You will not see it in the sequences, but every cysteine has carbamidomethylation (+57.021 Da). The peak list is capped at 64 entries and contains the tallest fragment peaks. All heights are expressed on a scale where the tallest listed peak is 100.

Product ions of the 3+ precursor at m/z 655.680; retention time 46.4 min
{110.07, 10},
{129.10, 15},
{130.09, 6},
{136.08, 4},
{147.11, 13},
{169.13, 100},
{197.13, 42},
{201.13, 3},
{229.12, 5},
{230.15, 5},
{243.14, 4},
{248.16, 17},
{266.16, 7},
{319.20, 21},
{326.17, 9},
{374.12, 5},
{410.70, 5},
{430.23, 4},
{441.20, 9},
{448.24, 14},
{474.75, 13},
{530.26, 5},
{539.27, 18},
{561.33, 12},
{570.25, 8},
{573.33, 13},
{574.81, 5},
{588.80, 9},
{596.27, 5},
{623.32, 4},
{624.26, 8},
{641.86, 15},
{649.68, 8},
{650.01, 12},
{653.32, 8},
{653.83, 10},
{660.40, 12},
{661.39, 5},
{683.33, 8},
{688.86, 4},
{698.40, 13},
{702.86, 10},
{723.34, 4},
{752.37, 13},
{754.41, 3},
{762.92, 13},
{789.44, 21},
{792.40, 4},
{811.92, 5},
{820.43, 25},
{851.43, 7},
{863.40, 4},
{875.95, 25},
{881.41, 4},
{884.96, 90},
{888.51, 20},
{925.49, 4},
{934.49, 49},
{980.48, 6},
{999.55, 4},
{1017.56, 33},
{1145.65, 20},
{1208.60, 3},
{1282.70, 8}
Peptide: PVEDELHKEVEVIEATK
Estimated probability: 0.99
PTMs: none
Formula: C86H141N21O31
Calculated mass: 1964.0102 Da
Share of listed intensity explained: 87%
Bond coverage: 16 of 16
Organism: Homo sapiens
Stretches of unproven order: none
Assigned peaks:
- imm. H, 110.07
- y1-H2O, 129.10
- y1-NH3, 130.09
- y1, 147.11
- a2, 169.13
- b2, 197.13
- internal VE-CO, 201.13
- internal VE, 229.12
- y2-H2O, 230.15
- internal EL, 243.14
- y2, 248.16
- internal HK, 266.16
- y3, 319.20
- b3, 326.17
- internal EDE, 374.12
- b7^2+, 410.70
- y4-H2O, 430.23
- b4, 441.20
- y4, 448.24
- b8^2+, 474.75
- b9-H2O^2+, 530.26
- b9^2+, 539.27
- y5, 561.33
- b5, 570.25
- y10^2+, 573.33
- b10^2+, 588.80
- y11^2+, 641.86
- precursor-H2O^3+, 649.68
- precursor-NH3^3+, 650.01
- b11^2+, 653.32
- b11^2+ M+1, 653.83
- y6, 660.40
- b6, 683.33
- y12^2+, 698.40
- b12^2+, 702.86
- y13-NH3^2+, 754.41
- y13^2+, 762.92
- y7, 789.44
- y15-H2O^2+, 875.95
- y15^2+, 884.96
- y8, 888.51
- y16-H2O^2+, 925.49
- y16^2+, 934.49
- y9-H2O, 999.55
- y9, 1017.56
- y10, 1145.65
- y11, 1282.70

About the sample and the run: Species of origin: Homo sapiens. Precursor fragmentation: HCD.